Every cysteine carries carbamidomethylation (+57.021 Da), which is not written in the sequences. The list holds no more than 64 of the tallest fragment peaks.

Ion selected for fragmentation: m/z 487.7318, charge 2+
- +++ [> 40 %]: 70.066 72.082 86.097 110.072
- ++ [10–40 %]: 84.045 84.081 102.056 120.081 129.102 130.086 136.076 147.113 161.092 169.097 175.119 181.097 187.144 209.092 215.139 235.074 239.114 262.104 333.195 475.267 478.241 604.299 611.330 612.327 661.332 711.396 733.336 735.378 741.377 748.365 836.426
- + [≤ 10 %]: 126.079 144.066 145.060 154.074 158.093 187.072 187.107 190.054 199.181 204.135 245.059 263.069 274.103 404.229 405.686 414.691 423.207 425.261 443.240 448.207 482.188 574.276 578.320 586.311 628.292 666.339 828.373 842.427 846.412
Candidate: EPSGEAAWK [firm, 99%]
Elemental formula: C43H63N11O15; Precursor error: -1.5 ppm; Bond coverage: 7 of 8; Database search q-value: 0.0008; Residues the ladder does not order: G4-E5
Annotated peaks:
- 70.066: imm P
- 147.113: y1
- 209.092: b2-H2O
- 129.102: y1-H2O
- 748.365: y7
- 475.267: y4
- 84.081: imm K-NH3
- 130.086: y1-NH3
- 661.332: y6
- 333.195: y2
- 102.056: a1
- 84.045: imm E-H2O
- 274.103: internal-SGE
- 404.229: y3
- 482.188: b5-H2O
- 423.207: y8^2

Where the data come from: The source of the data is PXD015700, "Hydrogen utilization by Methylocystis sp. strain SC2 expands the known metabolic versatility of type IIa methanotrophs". Material from Methylocystis hydrogenophila was analysed. Sample conditions: strain: SC2; material: cells. For digestion, trypsin was used. The measurements were made on Q Exactive.